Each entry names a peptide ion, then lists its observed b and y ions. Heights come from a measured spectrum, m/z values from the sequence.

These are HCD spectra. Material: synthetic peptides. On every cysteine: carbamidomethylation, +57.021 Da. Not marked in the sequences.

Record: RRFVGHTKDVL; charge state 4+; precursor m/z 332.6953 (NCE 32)
• 132.102  74 = y(1)
• 157.108  13 = b(2)++
• 230.643  7 = b(3)++
• 231.170  2 = y(2)
• 251.814  18 = b(6)+++
• 280.177  6 = b(4)++
• 285.496  8 = b(7)+++
• 288.174  4 = y(5)++
• 308.688  46 = b(5)++
• 313.210  4 = b(2)
• 328.195  28 = b(8)+++
• 366.537  100 = b(9)+++
• 377.217  68 = b(6)++
• 385.214  7 = y(7)++
• 399.560  6 = b(10)+++
• 427.741  26 = b(7)++
• 460.278  3 = b(3)
• 491.788  60 = b(8)++
• 549.302  83 = b(9)++
• 559.346  4 = b(4)
• 575.340  4 = y(5)
• 616.368  15 = b(5)
• 753.427  5 = b(6)
• 854.474  3 = b(7)

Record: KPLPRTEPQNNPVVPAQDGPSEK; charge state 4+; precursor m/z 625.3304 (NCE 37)
• 147.113  2 = y(1)
• 226.155  2 = b(2)
• 276.155  2 = y(2)
• 339.239  3 = b(3)
• 349.870  1 = b(9)+++
• 363.187  1 = y(3)
• 387.884  1 = b(10)+++
• 411.745  7 = b(7)++
• 425.898  10 = b(11)+++
• 458.249  1 = b(12)+++
• 460.240  6 = y(4)
• 464.722  16 = y(9)++
• 514.256  2 = y(10)++
• 517.262  27 = y(5)
• 524.295  15 = b(14)+++
• 524.301  15 = b(9)++
• 581.322  27 = b(10)++
• 632.289  10 = y(6)
• 638.344  100 = b(11)++
• 686.870  11 = b(12)++
• 736.404  15 = b(13)++
• 760.347  7 = y(7)
• 785.939  4 = b(14)++
• 822.483  4 = b(7)
• 831.384  11 = y(8)
• 928.437  48 = y(9)
• 1027.505  8 = y(10)
• 1047.595  1 = b(9)
• 1161.637  1 = b(10)
• 1275.680  3 = b(11)

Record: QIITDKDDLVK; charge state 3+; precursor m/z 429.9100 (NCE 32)
• 147.113  100 = y(1)
• 242.150  6 = b(2)
• 246.181  29 = y(2)
• 350.205  2 = b(6)++
• 359.211  22 = y(6)++
• 359.265  20 = y(3)
• 407.719  3 = b(7)++
• 416.724  28 = y(7)++
• 467.248  96 = y(8)++
• 474.292  23 = y(4)
• 523.790  26 = y(9)++
• 571.309  16 = b(5)
• 580.332  2 = y(10)++
• 589.319  50 = y(5)
• 699.404  2 = b(6)
• 717.414  32 = y(6)
• 814.430  2 = b(7)
• 832.441  29 = y(7)
• 933.489  32 = y(8)

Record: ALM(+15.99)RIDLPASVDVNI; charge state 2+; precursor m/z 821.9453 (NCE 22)
• 132.102  1 = y(1)
• 185.128  1 = b(2)
• 246.145  60 = y(2)
• 332.164  1 = b(3)
• 345.213  10 = y(3)
• 460.240  14 = y(4)
• 463.760  2 = b(8)++
• 488.265  2 = b(4)
• 499.279  4 = b(9)++
• 542.795  13 = b(10)++
• 559.309  5 = y(5)
• 592.329  9 = b(11)++
• 601.349  6 = b(5)
• 646.341  6 = y(6)
• 649.842  100 = b(12)++
• 699.376  38 = b(13)++
• 716.376  13 = b(6)
• 717.378  3 = y(7)
• 729.885  1 = y(13)++
• 756.398  23 = b(14)++
• 814.430  38 = y(8)
• 829.460  80 = b(7)
• 926.513  2 = b(8)
• 927.515  5 = y(9)
• 997.550  18 = b(9)
• 1042.542  1 = y(10)
• 1084.582  10 = b(10)
• 1155.626  1 = y(11)
• 1183.650  26 = b(11)
• 1298.677  18 = b(12)
• 1311.727  1 = y(12)
• 1397.746  28 = b(13)
• 1511.789  1 = b(14)

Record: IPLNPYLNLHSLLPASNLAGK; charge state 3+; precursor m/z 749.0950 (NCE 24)
• 147.113  4 = y(1)
• 204.134  8 = y(2)
• 211.144  21 = b(2)
• 275.171  5 = y(3)
• 324.228  7 = b(3)
• 379.214  5 = y(8)++
• 388.255  2 = y(4)
• 435.756  1 = y(9)++
• 438.271  21 = b(4)
• 502.298  1 = y(5)
• 535.324  1 = b(5)
• 588.332  24 = b(10)++
• 589.330  8 = y(6)
• 604.343  10 = y(12)++
• 631.848  31 = b(11)++
• 660.367  1 = y(7)
• 660.885  2 = y(13)++
• 688.390  39 = b(12)++
• 698.387  2 = b(6)
• 717.907  2 = y(14)++
• 744.932  80 = b(13)++
• 757.420  100 = y(8)
• 774.449  2 = y(15)++
• 828.977  1 = b(15)++
• 855.981  2 = y(16)++
• 870.504  17 = y(9)
• 872.493  2 = b(16)++
• 904.507  51 = y(17)++
• 925.514  4 = b(8)
• 929.515  4 = b(17)++
• 961.528  26 = y(18)++
• 983.588  10 = y(10)
• 986.057  2 = b(18)++
• 1018.070  19 = y(19)++
• 1021.575  4 = b(19)++
• 1038.598  5 = b(9)
• 1050.086  6 = b(20)++
• 1066.597  9 = y(20)++
• 1070.620  18 = y(11)
• 1207.679  2 = y(12)
• 1375.773  1 = b(12)
• 1488.857  1 = b(13)

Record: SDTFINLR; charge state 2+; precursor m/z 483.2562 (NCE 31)
• 175.119  11 = y(1)
• 203.066  34 = b(2)
• 258.169  1 = y(4)++
• 288.203  6 = y(2)
• 304.114  16 = b(3)
• 331.703  5 = y(5)++
• 382.227  1 = y(6)++
• 402.246  41 = y(3)
• 451.182  2 = b(4)
• 515.330  100 = y(4)
• 662.398  66 = y(5)
• 763.446  52 = y(6)
• 878.473  6 = y(7)

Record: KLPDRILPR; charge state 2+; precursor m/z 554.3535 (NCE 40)
• 175.119  100 = y(1)
• 242.186  12 = b(2)
• 272.172  21 = y(2)
• 327.724  36 = y(5)++
• 385.256  11 = y(3)
• 433.764  57 = y(7)++
• 490.306  13 = y(8)++
• 498.340  15 = y(4)
• 654.441  15 = y(5)
• 836.535  7 = b(7)
• 866.521  14 = y(7)
• 933.588  6 = b(8)